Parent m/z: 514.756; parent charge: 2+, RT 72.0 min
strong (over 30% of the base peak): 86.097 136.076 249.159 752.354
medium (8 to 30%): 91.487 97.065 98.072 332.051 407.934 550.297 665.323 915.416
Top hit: LYSDEVFR (0.99)
Mods: none
Cleavages seen: 4 of 7
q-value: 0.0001
Neutral mass: 1027.497 Da
Order taken from the database: E5-R8
Assigned peaks:
m/z 550.297: y4
m/z 665.323: y5
m/z 752.354: y6
m/z 915.416: y7
m/z 249.159: a2
m/z 86.097: L/I immonium
m/z 136.076: Y immonium

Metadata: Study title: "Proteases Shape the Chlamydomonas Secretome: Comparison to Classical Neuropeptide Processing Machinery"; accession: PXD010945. Species sampled: Chlamydomonas reinhardtii. Soluble mating secretome separated by SDS-PAGE, gel slices in-gel digested with trypsin; nanoUPLC C18 reversed-phase, 3-35% acetonitrile gradient, Orbitrap Fusion DDA; Mascot search. Experimental condition: material: soluble secretome of mating gametes; extract: SDS-PAGE gel slice, tryptic digest. The peptides come from proteins digested with trypsin. Measured on Orbitrap Fusion.